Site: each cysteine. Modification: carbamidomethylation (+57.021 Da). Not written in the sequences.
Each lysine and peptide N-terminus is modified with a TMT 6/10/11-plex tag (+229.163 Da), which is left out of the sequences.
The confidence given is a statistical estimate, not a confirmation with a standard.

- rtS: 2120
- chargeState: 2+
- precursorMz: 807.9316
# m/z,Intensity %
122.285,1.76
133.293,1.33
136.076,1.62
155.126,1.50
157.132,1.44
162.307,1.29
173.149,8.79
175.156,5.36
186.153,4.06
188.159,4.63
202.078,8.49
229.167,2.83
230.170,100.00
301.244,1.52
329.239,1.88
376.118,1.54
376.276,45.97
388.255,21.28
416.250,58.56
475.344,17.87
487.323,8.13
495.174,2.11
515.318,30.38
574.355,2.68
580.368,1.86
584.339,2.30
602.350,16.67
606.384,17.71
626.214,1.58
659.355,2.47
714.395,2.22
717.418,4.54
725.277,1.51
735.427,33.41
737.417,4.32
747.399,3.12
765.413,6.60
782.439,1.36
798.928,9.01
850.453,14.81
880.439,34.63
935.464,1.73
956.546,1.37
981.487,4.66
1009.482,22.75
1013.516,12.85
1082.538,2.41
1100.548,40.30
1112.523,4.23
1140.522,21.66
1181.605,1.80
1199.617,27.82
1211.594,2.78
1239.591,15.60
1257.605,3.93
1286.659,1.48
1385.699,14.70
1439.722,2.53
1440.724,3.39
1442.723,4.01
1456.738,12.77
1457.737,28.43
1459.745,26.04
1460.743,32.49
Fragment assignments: y1 (376.276), y2 (475.344), y3 (606.384), y4 (735.427), y5 (850.453), y6 (1013.516), y7 (1100.548), y8 (1199.617), b1 (416.250), b2 (515.318), b3 (602.350), b4 (765.413), b5 (880.439), b6 (1009.482), b7 (1140.522), b8 (1239.591), y4-H2O (717.418), y7-H2O (1082.538), y8-H2O (1181.605), b3-H2O (584.339), b4-H2O (747.399), a1 (388.255), a2 (487.323), a3 (574.355), a4 (737.417), a6 (981.487), a7 (1112.523), a8 (1211.594), precursor-H2O(2+) (798.928), DEM internal (376.118), SYDE internal (495.174), Imm-Y (136.076), tag ion (230.170)
Rank 1: WVSYDEMVK [firm]
Mods: only the fixed ones
Monoisotopic mass: 1613.8529 Da
Precursor mass error: -2.6 ppm
Bonds covered: 8 of 8
Neutral mass: 1613.849 Da
Specificity: one end was not made by the enzyme

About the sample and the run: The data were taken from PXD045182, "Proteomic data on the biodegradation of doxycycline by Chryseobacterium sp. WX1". organism=Chryseobacterium sp. P567. Digestion protease: trypsin. How were the spectra acquired? On Orbitrap Exploris 480, using HCD.